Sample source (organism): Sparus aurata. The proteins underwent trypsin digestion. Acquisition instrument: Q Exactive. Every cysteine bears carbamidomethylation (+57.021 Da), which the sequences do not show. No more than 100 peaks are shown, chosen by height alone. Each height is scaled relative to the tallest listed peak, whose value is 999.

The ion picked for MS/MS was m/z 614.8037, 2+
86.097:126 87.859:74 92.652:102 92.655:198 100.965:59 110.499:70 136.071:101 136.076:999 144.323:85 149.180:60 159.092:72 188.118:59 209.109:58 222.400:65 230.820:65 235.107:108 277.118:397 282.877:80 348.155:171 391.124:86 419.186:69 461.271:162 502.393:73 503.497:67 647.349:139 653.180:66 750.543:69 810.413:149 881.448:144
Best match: (+42.01)-AYAAYWNSLK
ID confidence: almost certain, 99%
Modifications: acetylation on the N-terminus; Elemental formula: C59H81N13O16; Precursor mass error: +0.3 ppm; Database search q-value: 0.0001; From protein: Calpastatin (cast, A0A671U9S1); Location: 2-11; Organism: Sparus aurata; Residues the ladder does not order: A1-Y2, N7-K10
Ions assigned:
- immonium L/I, 86.097
- immonium Y, 136.076
- immonium W, 159.092
- int. YA, 235.107
- b2, 277.118
- b3, 348.155
- y4, 461.271
- y5, 647.349
- y6, 810.413
- y7, 881.448